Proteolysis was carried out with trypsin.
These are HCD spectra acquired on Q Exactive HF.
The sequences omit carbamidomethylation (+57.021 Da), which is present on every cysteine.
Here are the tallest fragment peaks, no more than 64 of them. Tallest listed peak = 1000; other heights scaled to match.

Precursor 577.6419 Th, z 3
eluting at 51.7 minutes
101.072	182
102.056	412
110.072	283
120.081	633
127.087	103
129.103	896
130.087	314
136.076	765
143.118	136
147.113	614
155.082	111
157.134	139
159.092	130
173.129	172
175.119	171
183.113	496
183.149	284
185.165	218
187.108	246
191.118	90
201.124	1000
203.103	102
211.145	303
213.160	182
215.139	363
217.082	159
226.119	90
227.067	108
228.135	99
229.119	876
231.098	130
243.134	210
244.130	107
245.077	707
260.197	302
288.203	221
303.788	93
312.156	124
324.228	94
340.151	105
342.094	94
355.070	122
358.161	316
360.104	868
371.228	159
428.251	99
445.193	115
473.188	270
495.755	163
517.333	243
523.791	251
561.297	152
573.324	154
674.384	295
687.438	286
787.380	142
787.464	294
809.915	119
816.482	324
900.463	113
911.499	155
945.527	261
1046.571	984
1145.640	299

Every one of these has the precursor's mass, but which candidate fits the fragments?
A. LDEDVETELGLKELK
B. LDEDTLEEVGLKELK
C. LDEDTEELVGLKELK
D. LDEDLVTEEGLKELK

LDEDLVTEEGLKELK, candidate D. Matched b and y ions by option: 7 for A, 7 for B, 7 for C and 13 for D.

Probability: 99%
Annotation: immonium E at 102.056, y1-H2O at 129.103, y1-NH3 at 130.087, y1 at 147.113, a2 at 201.124, b2 at 229.119, y2 at 260.197, b3-H2O at 340.151, DED-H2O internal at 342.094, b3 at 358.161, DED internal at 360.104, y3-H2O at 371.228, EGLK internal at 428.251, a4 at 445.193, b4 at 473.188, y4 at 517.333, y9^2+ at 523.791, y10^2+ at 573.324, y6 at 687.438, y7 at 816.482, y8 at 945.527, y9 at 1046.571, y10 at 1145.640